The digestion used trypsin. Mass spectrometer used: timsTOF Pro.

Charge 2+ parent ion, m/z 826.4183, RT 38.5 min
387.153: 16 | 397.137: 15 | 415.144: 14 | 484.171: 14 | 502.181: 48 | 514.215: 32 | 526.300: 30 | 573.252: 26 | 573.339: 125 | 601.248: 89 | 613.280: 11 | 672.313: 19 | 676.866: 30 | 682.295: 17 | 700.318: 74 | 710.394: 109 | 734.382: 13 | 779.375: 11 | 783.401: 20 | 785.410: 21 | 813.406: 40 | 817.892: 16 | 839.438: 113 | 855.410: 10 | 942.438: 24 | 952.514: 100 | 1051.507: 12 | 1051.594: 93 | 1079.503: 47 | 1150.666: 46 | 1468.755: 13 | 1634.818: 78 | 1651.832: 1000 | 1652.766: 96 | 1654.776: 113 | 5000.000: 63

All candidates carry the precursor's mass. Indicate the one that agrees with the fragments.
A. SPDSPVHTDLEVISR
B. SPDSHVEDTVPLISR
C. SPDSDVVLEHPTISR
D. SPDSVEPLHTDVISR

Pick C, SPDSDVVLEHPTISR. How many b and y ions match? 3 for A, 3 for B, 16 for C and 3 for D.

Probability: 99%
Fragment annotation:
573.339 → y5
710.394 → y6 +H
839.438 → y7 +E
952.514 → y8 +L
1051.594 → y9 +V
526.300 → y9++
1150.666 → y10 +V
676.866 → y12++ +SD
734.382 → y13++ +D
387.153 → b4
502.181 → b5 +D
601.248 → b6 +V
700.318 → b7 +V
813.406 → b8 +L
942.438 → b9 +E
1079.503 → b10 +H
484.171 → b5-H2O
573.252 → a6
785.410 → a8
1051.507 → a10
1651.832 → precursor
514.215 → internal-PDSDV